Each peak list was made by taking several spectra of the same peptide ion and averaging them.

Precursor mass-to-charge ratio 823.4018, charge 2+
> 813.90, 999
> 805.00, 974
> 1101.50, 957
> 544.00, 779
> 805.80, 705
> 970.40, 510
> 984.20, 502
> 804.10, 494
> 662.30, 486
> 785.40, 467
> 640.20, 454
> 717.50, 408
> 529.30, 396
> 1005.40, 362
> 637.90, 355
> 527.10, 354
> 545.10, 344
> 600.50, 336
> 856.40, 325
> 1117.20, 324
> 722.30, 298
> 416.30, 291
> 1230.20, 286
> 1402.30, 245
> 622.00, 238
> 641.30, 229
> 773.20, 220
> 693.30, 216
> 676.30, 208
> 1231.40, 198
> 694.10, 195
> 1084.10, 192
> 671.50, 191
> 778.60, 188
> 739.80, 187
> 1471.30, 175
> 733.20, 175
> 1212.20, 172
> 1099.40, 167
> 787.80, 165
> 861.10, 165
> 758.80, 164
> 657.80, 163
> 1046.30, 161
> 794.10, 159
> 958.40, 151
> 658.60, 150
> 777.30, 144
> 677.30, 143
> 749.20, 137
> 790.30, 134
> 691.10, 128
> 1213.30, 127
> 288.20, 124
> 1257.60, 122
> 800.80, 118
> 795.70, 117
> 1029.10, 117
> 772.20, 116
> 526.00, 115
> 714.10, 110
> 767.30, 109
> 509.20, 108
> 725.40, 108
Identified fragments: 288.20 (y2 +LR), 416.30 (y3 +Q), 529.30 (y4 +L), 785.40 (y7 +NAA), 856.40 (y8 +A), 970.40 (y9 +N), 1101.50 (y10 +M), 1257.60 (y12 +GV), 722.30 (y14 2+ +GE), 676.30 (b7), 790.30 (b8 +N), 1046.30 (b11 +ANA), 767.30 (y7-H2O), 527.10 (b6-H2O), 772.20 (b8-H2O), 773.20 (b8-NH3), 1099.40 (b12-H2O)
Rank 1: SDGEGVMNANAALQLR
Chance of being right: 99%
Close rivals: none
Modifications: none; Formula: C66H112N22O25S; Explained intensity: 28%; Stretches of unproven order: S1-D2, G3-E4, G5-V6, N10-A11, L15-R16

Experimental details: The analysed material came from Schizosaccharomyces pombe. Fragmentation technique: CID. Fragment tolerance: 0.5 m/z.